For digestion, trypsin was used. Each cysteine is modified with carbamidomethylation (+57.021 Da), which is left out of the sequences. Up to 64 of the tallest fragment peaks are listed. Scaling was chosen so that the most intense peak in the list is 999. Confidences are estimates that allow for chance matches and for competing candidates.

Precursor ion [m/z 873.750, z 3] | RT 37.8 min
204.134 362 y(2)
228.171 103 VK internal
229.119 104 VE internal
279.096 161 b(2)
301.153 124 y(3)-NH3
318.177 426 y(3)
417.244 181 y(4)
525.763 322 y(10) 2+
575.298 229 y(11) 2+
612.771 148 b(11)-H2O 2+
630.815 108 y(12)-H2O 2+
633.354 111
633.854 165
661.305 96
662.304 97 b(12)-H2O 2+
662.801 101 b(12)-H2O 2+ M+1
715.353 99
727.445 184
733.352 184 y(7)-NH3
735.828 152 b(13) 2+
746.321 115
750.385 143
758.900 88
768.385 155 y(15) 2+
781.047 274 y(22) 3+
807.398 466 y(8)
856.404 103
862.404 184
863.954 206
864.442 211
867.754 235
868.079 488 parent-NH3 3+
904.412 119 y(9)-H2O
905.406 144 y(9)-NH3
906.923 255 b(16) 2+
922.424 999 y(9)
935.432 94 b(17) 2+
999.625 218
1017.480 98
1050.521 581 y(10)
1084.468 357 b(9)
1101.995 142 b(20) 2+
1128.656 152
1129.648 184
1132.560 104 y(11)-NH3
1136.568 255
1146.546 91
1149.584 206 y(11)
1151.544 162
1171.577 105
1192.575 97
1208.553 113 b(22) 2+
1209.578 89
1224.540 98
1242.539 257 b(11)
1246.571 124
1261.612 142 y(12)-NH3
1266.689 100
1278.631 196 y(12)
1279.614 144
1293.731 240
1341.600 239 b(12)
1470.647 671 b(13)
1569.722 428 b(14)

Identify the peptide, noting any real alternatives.
YDTTQGRFDGTVEVKDGGFEVNGK - 0.99